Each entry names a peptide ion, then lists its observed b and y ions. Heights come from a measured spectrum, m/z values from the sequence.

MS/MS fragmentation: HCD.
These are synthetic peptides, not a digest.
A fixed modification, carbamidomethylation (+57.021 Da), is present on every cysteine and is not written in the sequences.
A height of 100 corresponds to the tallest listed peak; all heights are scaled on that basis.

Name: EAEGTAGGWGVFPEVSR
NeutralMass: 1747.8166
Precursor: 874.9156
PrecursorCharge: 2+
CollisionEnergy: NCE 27
masses: [587.315,890.473,734.383,1190.595,1261.632,1133.574,1076.552,833.452,262.151,1419.702,859.358,1015.448,361.219,1362.680,774.876,201.087,559.236,916.380,488.199,1162.516,673.279,175.119,330.130,710.354,616.257,1548.744,387.151,490.262,810.394,681.844]
heights: [100,95,95,92,48,35,34,21,17,15,11,11,10,9,9,8,7,7,6,6,5,5,5,4,4,3,3,3,2,2]
annotation: ["y5","y8","y6","y11","y12","y10","y9","y7","y2","y14","b9","b11","y3","y13","y15^2","b2","b6","b10","b5","b12","b8","y1","b3","y14^2","b7","y15","b4","y4","y16^2","y13^2"]

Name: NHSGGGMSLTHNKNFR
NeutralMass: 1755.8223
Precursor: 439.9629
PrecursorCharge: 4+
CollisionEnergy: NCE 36
masses: [678.368,510.206,252.109,408.217,458.741,558.799,815.427,564.325,916.475,436.230,175.119,453.184,515.283,322.187,339.141,396.163,641.246,321.127,339.688,681.341,728.278]
heights: [100,87,72,64,57,45,35,34,31,24,20,15,15,13,12,10,9,8,5,2,2]
annotation: ["y5","b6","b2","y6^2","y7^2","y9^2","y6","y4","y7","y3","y1","b5","y8^2","y2","b3","b4","b7","b7^2","y5^2","y12^2","b8"]

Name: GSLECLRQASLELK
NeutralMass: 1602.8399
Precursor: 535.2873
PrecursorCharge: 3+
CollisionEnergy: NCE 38
masses: [260.197,147.113,673.858,609.337,145.061,730.401,529.322,589.356,389.239,472.780,660.393,502.324,788.451,258.145,1217.667,387.187,816.403,944.552,1057.636,508.253,1102.531,773.917,1346.710]
heights: [100,91,90,51,29,25,15,13,13,9,7,7,5,5,3,2,2,2,2,1,1,1,1]
annotation: ["y2","y1","y11^2","y10^2","b2","y12^2","y9^2","y5","y3","y8^2","y6","y4","y7","b3","y10","b4","b7","y8","y9","b9^2","b10","y13^2","y11"]

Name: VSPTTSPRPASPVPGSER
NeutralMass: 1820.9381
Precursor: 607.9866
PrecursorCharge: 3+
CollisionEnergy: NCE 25
masses: [818.426,719.376,545.268,769.900,187.108,625.336,668.852,273.138,861.942,371.198,589.812,741.389,385.208,175.119,1081.564,497.769,639.346,450.233,486.256,573.288,670.341,644.336,994.532,1277.685,996.511,541.285,414.714,284.160,576.810,828.421,1178.616]
heights: [100,51,44,32,27,25,23,18,13,3,2,2,2,2,1,1,1,1,1,1,1,1,1,1,1,1,1,1,1,1,1]
annotation: ["y16^2","y14^2","y5","y15^2","b2","y12^2","y13^2","y5^2","y17^2","y7^2","b12^2","y7","b4","y1","b11","b10^2","b13^2","y9^2","b5","b6","b7","y6","b10","b13","y10","b11^2","y8^2","b3","y11^2","y8","b12"]

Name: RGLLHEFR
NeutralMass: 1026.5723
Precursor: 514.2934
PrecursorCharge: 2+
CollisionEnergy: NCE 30
masses: [322.187,706.399,175.119,871.478,353.703,853.468,577.357,427.238,588.289,436.243,440.298,289.182,814.457,701.373,451.230,327.214,294.648,214.130,407.732,351.190]
heights: [100,69,40,24,16,14,14,10,7,6,6,6,5,4,3,2,2,1,1,1]
annotation: ["y2","b6","y1","y7","b6^2","b7","b5","b7^2","y4","y7^2","b4","b5^2","y6","y5","y3","b3","y4^2","b2","y6^2","y5^2"]

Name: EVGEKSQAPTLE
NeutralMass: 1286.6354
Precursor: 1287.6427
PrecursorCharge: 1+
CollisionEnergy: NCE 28
masses: [829.405,758.368,1140.589,459.245,630.309,873.468,1059.532,530.282,543.277,415.182,1027.505,745.373,1158.600,926.458,658.341,1002.510,229.118,286.140,261.145]
heights: [100,28,27,17,12,11,10,8,7,7,6,4,4,3,2,2,2,2,1]
annotation: ["b8","b7","b11","y4","b6","y8","y10","y5","b5","b4","b10","y7","y11","b9","y6","y9","b2","b3","y2"]

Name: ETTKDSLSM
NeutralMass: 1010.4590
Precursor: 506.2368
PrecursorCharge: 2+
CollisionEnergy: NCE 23
masses: [237.090,150.058,775.383,862.415,781.376,231.098,680.328,350.174,431.711,552.233,882.424,662.299,391.192,441.715,575.267,460.240,388.195,437.206,332.145]
heights: [100,77,25,25,22,8,6,3,3,3,2,2,2,1,1,1,1,1,1]
annotation: ["y2","y1","b7","b8","y7","b2","y6","y3","b8^2","y5","y8","b6","y7^2","y8^2","b5","b4","b7^2","y4","b3"]

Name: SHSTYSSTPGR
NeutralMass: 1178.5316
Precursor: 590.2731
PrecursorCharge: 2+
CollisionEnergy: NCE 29
masses: [225.098,955.448,868.416,767.368,604.305,175.119,312.130,546.757,329.193]
heights: [100,96,28,13,12,10,7,7,6]
annotation: ["b2","y9","y8","y7","y6","y1","b3","y10^2","y3"]

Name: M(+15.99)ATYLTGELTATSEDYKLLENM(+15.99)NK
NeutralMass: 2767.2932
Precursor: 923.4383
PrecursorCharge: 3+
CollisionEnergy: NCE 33
masses: [219.080,320.127,522.234,877.445,764.361,651.277,1087.020,1036.496,886.922,1168.603,261.156,483.191,1499.705,1600.752,1005.540,1143.562,836.398,408.191,800.880,147.113,596.275,1412.673,1283.630,943.464,1772.837,1671.789,1007.986,642.319,1225.094,503.273,750.356]
heights: [100,31,19,18,17,17,15,14,11,11,10,10,10,10,9,7,7,5,5,5,5,5,5,4,4,3,3,3,2,2,2]
annotation: ["b2","b3","y4","y7","y6","y5","y19^2","y18^2","y15^2","y9","y2","b4","y12","y13","y8","y20^2","y14^2","y3","y13^2","y1","b5","y11","y10","y16^2","y15","y14","y17^2","y10^2","y21^2","y8^2","y12^2"]

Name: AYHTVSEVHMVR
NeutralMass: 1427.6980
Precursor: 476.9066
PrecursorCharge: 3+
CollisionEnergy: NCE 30
masses: [271.647,542.287,405.228,857.430,321.181,529.277,597.806,429.219,372.167,956.498,478.753,641.355,175.119,274.187,788.357,1057.546,473.214,887.426,235.108,572.283,659.315,512.746,394.682,385.703]
heights: [100,94,91,79,58,49,49,45,42,28,26,25,22,20,18,15,9,9,9,7,3,3,3,3]
annotation: ["y4^2","y4","y3","y7","y5^2","y9^2","y10^2","y7^2","b3","y8","y8^2","y5","y1","y2","b7","y9","b4","b8","b2","b5","b6","b9^2","b7^2","y6^2"]

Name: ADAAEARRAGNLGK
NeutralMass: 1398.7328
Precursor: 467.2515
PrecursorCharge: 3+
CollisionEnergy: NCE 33
masses: [664.855,607.342,627.321,542.268,147.113,187.071,571.823,471.783,204.134,258.108]
heights: [100,96,76,42,38,34,20,18,12,7]
annotation: ["y13^2","y12^2","b13^2","b11^2","y1","b2","y11^2","y9^2","y2","b3"]

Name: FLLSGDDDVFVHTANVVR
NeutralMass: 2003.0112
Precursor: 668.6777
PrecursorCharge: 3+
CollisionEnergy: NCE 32
masses: [796.442,261.160,815.895,816.389,1042.579,872.437,659.383,895.511,772.379,558.336,175.119,571.327,521.793,398.725,686.354,628.841,1141.648,487.299,743.868,374.244,274.187,448.259,1371.702,373.256,1256.675,928.979,461.276,1486.729,1630.782,1543.750]
heights: [100,88,72,60,54,50,47,44,30,19,17,16,14,13,13,11,8,8,6,6,6,5,4,4,4,3,1,1,1,1]
annotation: ["y7","b2","y15^2","b15^2","y9","y16^2","y6","y8","y14^2","y5","y1","y10^2","y9^2","y7^2","y12^2","y11^2","y10","y4","y13^2","b3","y2","y8^2","y12","y3","y11","y17^2","b4","y13","y15","y14"]

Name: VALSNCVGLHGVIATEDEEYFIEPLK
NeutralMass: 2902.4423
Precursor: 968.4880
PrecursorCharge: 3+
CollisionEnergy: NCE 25
masses: [1310.634,1367.176,1512.710,357.250,171.113,604.316,1080.547,1282.620,909.508,486.292,1267.118,1320.709,1402.694,997.978,1696.832,1583.748,284.197]
heights: [100,54,41,36,35,34,34,33,31,17,15,14,14,13,12,12,10]
annotation: ["y23^2","y24^2","y12","y3","b2","b12^2","y19^2","y10","y7","y4","y22^2","b13","y25^2","b19^2","y14","y13","b3"]